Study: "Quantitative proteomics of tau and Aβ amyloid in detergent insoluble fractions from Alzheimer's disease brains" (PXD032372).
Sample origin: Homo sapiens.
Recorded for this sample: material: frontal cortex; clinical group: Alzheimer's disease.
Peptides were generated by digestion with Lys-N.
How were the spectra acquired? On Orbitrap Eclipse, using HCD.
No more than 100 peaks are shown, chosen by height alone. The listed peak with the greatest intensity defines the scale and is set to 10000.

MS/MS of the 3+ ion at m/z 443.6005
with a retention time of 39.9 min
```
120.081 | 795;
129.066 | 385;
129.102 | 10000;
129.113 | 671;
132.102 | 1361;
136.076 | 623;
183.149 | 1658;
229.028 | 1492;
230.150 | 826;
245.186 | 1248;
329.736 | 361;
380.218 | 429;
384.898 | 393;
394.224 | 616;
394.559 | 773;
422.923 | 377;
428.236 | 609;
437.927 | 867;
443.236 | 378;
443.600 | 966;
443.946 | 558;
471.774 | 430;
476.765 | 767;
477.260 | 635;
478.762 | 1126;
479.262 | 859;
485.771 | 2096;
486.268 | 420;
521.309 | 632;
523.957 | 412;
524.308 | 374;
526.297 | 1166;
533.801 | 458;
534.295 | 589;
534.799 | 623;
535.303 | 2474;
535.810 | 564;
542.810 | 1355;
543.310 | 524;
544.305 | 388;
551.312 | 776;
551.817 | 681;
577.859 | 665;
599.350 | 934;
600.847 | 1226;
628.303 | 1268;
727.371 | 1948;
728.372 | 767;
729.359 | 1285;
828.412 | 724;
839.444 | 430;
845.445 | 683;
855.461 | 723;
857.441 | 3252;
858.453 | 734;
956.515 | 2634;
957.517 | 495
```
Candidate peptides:
* KVGGRLEDTKLI (0.99)
Formula: C58H105N17O18
Theoretical neutral mass: 1327.7823 Da
Intensity explained: 31%
Backbone bonds with an ion: 6 of 11
Order not fixed by the main ion series: G3-D8
Interpreted peaks: imm R at 129.113, y1 at 132.102, y2 at 245.186, b8²⁺ at 428.236, prec-NH3³⁺ at 437.927, prec³⁺ at 443.600, b9²⁺ at 478.762, b9²⁺ isotope at 479.262, b10-H2O²⁺ at 533.801, b10-NH3²⁺ at 534.295, b10-NH3²⁺ isotope at 534.799, b10²⁺ at 542.810, b10²⁺ isotope at 543.310, y10²⁺ at 551.312, y10²⁺ isotope at 551.817, b11²⁺ at 599.350, y11²⁺ at 600.847, b8 at 855.461, b9 at 956.515, b9 isotope at 957.517